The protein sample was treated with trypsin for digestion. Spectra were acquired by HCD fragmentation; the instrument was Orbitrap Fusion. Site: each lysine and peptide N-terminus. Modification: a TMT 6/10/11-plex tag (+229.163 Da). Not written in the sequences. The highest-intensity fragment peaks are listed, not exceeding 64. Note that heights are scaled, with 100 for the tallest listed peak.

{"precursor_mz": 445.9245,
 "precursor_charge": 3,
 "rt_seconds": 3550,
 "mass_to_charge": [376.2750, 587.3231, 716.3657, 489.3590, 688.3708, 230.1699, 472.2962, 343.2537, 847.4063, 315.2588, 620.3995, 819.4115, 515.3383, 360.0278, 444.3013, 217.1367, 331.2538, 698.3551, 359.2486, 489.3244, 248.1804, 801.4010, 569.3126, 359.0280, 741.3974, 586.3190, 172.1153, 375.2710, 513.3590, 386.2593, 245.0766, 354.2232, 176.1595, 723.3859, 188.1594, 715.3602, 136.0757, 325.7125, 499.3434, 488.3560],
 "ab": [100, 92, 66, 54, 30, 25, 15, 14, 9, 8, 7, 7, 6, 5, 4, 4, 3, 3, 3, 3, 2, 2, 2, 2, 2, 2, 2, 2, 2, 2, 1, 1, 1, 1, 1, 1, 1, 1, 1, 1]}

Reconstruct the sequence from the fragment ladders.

The precursor's neutral mass is 1334.752 Da, given m/z 445.9245 and charge 3+.

y fragments, read from the C-terminus, starting with one water and one proton (19.018):
y1 376.2750: +357.2572 = K(+229.16)
y2 489.3590: +113.0840 = L/I
y3 620.3995: +131.0405 = M
Difference between MH+ and the last y ion: 715.36 = a gap (residues unknown)

For the b series, read from the N-terminus and start from a proton (1.007):
b1 343.2537: +342.2464 = L/I with the terminal +229.16
b2 472.2962: +129.0425 = E
b3 587.3231: +115.0269 = D
b4 716.3657: +129.0426 = E
b5 847.4063: +131.0406 = M
Mass difference, last b ion to MH+ minus H2O: 470.34 = a gap that may be K(+229.16) + L/I (this step gives no order)

For the matched peptide, LEDEMIK, the calculated mass is 1334.752 Da. The ladders do not distinguish L from I.

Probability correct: 0.99
Peak identities: {"376.28": "y1", "489.36": "y2", "620.40": "y3", "343.25": "b1", "472.30": "b2", "587.32": "b3", "716.37": "b4", "847.41": "b5", "359.25": "y1-NH3", "569.31": "b3-H2O", "698.36": "b4-H2O", "315.26": "a1", "444.30": "a2", "688.37": "a4", "819.41": "a5", "245.08": "internal ED", "230.17": "intact tag"}